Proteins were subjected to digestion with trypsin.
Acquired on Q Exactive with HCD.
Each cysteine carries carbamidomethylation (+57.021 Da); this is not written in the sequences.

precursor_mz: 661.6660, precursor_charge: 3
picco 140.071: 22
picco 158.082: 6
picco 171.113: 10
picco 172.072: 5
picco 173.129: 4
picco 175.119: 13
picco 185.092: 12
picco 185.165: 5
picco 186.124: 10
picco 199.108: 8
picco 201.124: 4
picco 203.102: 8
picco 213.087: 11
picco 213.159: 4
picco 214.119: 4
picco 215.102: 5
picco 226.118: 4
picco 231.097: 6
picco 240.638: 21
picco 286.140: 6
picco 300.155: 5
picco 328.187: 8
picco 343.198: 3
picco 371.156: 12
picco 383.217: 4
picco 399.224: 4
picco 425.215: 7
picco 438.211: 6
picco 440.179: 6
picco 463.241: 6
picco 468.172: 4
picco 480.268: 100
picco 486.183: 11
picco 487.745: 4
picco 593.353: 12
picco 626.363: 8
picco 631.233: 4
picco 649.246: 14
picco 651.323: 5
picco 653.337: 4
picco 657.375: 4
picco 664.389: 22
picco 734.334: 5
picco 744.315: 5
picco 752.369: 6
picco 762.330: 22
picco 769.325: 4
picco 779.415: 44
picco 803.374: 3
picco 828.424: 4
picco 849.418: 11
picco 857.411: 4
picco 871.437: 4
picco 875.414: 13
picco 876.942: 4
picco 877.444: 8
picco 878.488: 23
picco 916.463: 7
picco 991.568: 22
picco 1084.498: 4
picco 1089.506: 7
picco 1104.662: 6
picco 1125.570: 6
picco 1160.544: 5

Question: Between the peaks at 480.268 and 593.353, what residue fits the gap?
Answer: The separation is 113.085, consistent with leucine or isoleucine (L/I) at residue mass 113.084.

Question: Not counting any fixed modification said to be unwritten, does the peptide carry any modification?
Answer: No modifications to list.

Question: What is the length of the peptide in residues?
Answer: 18 amino acid residues.

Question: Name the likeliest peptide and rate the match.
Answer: ETPTGDDYILVDAIPAHR
Certainty: very strong, 99%
Other contenders: nothing close

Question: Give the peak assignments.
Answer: [(171.113, "internal TP-CO"), (175.119, "y1"), (185.165, "internal LV-CO"), (199.108, "internal TP"), (203.102, "a2"), (213.087, "b2-H2O"), (213.159, "internal LV"), (215.102, "internal VD"), (231.097, "b2"), (240.638, "y4++"), (286.140, "internal VDA"), (300.155, "a3"), (328.187, "internal LVD"), (371.156, "internal PTGD"), (383.217, "y3"), (399.224, "internal LVDA"), (463.241, "y4-NH3"), (480.268, "y4"), (486.183, "internal PTGDD"), (593.353, "y5"), (649.246, "internal PTGDDY"), (664.389, "y6"), (779.415, "y7"), (828.424, "y15++"), (876.942, "y16++"), (877.444, "y16++ M+1"), (878.488, "y8"), (991.568, "y9"), (1104.662, "y10")]

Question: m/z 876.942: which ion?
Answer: The ion y16++ gives the peak at m/z 876.942; it corresponds to the last 16 residues (PTGDDYILVDAIPAHR), charge 2+.

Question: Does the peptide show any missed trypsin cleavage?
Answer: Missed cleavages: none.